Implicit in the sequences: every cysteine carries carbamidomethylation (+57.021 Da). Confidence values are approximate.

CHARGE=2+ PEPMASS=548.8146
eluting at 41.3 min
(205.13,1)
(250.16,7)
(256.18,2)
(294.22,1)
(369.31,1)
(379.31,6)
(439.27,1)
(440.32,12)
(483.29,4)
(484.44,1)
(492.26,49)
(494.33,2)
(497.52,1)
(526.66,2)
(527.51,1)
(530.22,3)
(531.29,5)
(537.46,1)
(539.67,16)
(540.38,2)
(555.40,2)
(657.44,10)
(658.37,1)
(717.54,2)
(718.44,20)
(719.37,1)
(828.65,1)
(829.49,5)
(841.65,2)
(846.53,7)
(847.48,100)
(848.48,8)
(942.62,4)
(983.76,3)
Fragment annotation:
m/z 256.18: y2 +TK(+8)
m/z 369.31: y3 +L
m/z 440.32: y4 +A
m/z 718.44: y6 +YD
m/z 847.48: y7 +E
m/z 983.76: y8 +K(+8)
m/z 492.26: y8++
m/z 250.16: b2 +IK(+8)
m/z 379.31: b3 +E
m/z 657.44: b5 +YD
m/z 841.65: b7 +AL
m/z 942.62: b8 +T
m/z 829.49: y7-H2O
m/z 483.29: y8-H2O++
m/z 539.67: prec-H2O++
m/z 658.37: b5 isotope
m/z 719.37: y6 isotope
m/z 848.48: y7 isotope
Proposed sequence: IK(+8)EYDALTK(+8) (0.99)
Chemical formula: C37[13C]12H81N7[15N]4O16
Share of listed intensity explained: 88%
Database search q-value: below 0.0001
Source protein: Putative long chain fatty acid-CoA ligase VraA (NWMN_2506, A0A0H3KAL4)
Neutral mass: 1095.615 Da
Residues the ladder does not order: Y4-D5

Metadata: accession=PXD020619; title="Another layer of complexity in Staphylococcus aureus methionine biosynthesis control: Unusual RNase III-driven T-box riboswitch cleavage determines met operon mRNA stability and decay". The biological material was derived from Staphylococcus aureus subsp. aureus str. Newman. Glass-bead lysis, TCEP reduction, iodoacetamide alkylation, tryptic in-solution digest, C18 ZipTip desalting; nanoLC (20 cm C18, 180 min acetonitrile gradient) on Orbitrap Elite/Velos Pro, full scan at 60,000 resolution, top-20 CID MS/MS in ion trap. The digesting enzyme was trypsin. Fragmented using CID. MS2 resolution: low (0.5 m/z tolerance).